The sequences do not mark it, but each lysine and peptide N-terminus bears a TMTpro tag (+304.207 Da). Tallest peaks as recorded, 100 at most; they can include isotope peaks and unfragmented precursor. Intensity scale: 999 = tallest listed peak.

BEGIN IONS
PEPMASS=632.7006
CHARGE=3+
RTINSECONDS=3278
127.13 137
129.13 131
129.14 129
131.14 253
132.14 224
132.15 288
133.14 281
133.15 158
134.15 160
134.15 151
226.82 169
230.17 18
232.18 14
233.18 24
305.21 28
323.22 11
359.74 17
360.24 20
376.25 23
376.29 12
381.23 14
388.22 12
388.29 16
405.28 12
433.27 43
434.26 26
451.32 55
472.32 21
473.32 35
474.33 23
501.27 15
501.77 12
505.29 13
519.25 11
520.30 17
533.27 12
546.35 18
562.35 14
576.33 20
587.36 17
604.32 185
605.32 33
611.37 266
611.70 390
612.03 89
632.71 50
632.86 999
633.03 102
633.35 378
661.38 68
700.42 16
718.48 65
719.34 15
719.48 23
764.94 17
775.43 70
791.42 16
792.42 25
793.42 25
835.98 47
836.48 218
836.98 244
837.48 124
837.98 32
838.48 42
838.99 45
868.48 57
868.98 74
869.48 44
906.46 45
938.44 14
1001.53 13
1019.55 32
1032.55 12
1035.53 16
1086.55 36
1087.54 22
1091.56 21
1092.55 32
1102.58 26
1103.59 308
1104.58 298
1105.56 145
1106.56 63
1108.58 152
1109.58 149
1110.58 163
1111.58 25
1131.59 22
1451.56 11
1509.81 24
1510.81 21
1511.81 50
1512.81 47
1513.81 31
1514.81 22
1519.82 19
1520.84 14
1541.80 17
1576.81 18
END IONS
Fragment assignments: y1 +K (451.32), y4 +PGL (718.48), y4(2+) (359.74), y8(2+) (587.36), b1 +E (434.26), b2 +A (505.29), b3 +A (576.33), b7(2+) (533.27), b7-64 (1001.53), precursor-64(3+) (611.37), whole tag (305.21), reporter ion (127.13), reporter ion (129.13), reporter ion (129.14), reporter ion (131.14), reporter ion (132.14), reporter ion (132.15), reporter ion (133.14), reporter ion (133.15), reporter ion (134.15), reporter ion (134.15), precursor-64(3+) M+1 (611.70), precursor-64(3+) M+2 (612.03), y4 M+1 (719.48)
ID: EAAM(+15.99)RGEIPGLK
Conf.: 0.90
Other candidates: none in contention
PTMs: oxidation on M4 | Formula: C70[13C]14H144N18[15N]4O24S | Backbone bonds with an ion: 7 of 11 | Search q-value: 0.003 | Neutral mass: 1895.080 Da | Order not fixed by the main ion series: R5-E7, P9-L11
Further peaks fit a co-eluting peptide: QIDNMIAR, charge 2, m/z 632.86; its peaks: b2 (546.35), y5 (604.32), b3 (661.38), y6 (719.34), b4 (775.43), b5 (906.46), b6 (1019.55)

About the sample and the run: Digestion: trypsin. Data acquired on Orbitrap Fusion Lumos.